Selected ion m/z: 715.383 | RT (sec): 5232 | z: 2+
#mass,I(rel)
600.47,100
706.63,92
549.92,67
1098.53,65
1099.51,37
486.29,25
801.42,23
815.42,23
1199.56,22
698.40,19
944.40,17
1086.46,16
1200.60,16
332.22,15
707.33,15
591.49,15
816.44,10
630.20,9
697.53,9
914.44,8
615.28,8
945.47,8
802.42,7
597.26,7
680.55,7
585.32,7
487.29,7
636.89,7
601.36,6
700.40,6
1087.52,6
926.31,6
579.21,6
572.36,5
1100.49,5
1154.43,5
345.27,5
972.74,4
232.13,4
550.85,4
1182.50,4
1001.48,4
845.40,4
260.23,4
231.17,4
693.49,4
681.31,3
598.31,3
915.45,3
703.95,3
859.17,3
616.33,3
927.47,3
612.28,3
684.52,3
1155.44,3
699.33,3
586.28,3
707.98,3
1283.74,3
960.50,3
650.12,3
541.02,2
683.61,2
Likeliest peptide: MVTPSVTEVPELK
P(correct): 0.99
PTMs: none; Chemical formula: C63H108N14O21S; Monoisotopic mass: 1428.7534 Da; Matched intensity: 78%; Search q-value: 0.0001; Protein match: Small integral membrane protein 12 (A0A8W8I8H8); Location: 59-71; Measured neutral mass: 1428.751 Da; Stretches of unproven order: M1-V2, T7-E8, P10-E11
Peak annotations: {"y11(2+)": 600.47, "precursor-H2O(2+)": 706.63, "y10(2+)": 549.92, "y10": 1098.53, "y10 iso1": 1099.51, "y4": 486.29, "y7": 815.42, "y11": 1199.56, "b7-H2O": 698.40, "b9": 944.40, "y11 iso1": 1200.60, "b3": 332.22, "precursor-NH3(2+)": 707.33, "y11-H2O(2+)": 591.49, "y7 iso1": 816.44, "y8": 914.44, "b6": 615.28, "b9 iso1": 945.47, "b6-H2O": 597.26, "y5": 585.32, "y4 iso1": 487.29, "y11-NH3": 1182.50, "y9": 1001.48, "b8": 845.40, "y2": 260.23, "b2": 231.17, "b6-H2O iso1": 598.31, "y8 iso1": 915.45, "b6 iso1": 616.33, "b7-H2O iso1": 699.33, "y5 iso1": 586.28, "b12": 1283.74}

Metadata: In terms of species, the sample is from Magallana gigas. Sample details: material: gill mitochondria; extract: phosphoprotein-enriched mitochondrial proteins. Peptides were generated by digestion with trypsin. Fragmentation was done with CID. Fragment masses are of low resolution, good to about 0.5 m/z.